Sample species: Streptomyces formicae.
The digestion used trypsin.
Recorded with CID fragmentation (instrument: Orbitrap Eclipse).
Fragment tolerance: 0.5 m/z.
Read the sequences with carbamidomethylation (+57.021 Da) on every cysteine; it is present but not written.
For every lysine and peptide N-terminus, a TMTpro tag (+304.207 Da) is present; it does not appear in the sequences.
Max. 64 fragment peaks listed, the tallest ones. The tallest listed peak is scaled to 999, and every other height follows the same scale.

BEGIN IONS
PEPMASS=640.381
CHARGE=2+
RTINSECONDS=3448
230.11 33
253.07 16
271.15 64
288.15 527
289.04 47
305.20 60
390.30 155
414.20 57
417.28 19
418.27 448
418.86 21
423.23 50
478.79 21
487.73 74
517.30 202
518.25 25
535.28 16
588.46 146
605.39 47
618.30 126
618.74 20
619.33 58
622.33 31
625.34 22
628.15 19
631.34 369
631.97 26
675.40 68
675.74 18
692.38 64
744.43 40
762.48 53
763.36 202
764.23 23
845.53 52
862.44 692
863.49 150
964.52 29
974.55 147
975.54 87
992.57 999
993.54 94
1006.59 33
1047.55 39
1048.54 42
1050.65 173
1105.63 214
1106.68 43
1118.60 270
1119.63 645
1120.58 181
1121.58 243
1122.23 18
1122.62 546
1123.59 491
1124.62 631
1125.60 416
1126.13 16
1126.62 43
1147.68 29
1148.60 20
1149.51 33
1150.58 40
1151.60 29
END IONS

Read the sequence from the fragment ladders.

The precursor at m/z 640.381, charge 2+, has a neutral mass of 1278.747 Da.

Reading the y ions from the C-terminus, with water plus a proton (19.018) as the start:
y2 288.15: +269.13 = a gap, perhaps L/I + R
y3 417.28: +129.13 = E
y5 605.39: +188.11 = a gap, perhaps G + M, or S + T
y6 692.38: +86.99 = S
y7 763.36: +70.98 = A
y8 862.44: +99.08 = V
Gap between the last y ion and the whole peptide (MH+): 417.31 = L/I with the terminal +304.21

The b ions, taken from the N-terminus, build up from a proton (1.007):
b1 418.27: +417.26 = L/I with the terminal +304.21
b2 517.30: +99.03 = V
b3 588.46: +71.16 = A
b4 675.40: +86.94 = S
b5 762.48: +87.08 = S
b7 992.57: +230.09 = a gap, perhaps D + D, or E + T, or M + V
b8 1105.63: +113.06 = L/I
The last b ion falls 156.11 short of MH+ minus water, which corresponds to R

From b 762.48, y 417.28 and the neutral mass: 101.00 = T

matched_peptide = IVASSTELR; calculated_mass = 1278.747 Da. The mass differences alone cannot distinguish L from I.

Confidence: near certain
Matched peaks: y(2)-NH3 (271.15); y(2) (288.15); a(1) (390.30); y(3) (417.28); b(1) (418.27); b(2) (517.30); b(3) (588.46); y(5) (605.39); precursor-H2O++ (631.34); b(4) (675.40); y(6) (692.38); b(5)-H2O (744.43); b(5) (762.48); y(7) (763.36); y(7) isotope (764.23); y(8) (862.44); a(7) (964.52); b(7)-H2O (974.55); b(7)-H2O isotope (975.54); b(7) (992.57); b(7) isotope (993.54); b(8) (1105.63); b(8) isotope (1106.68)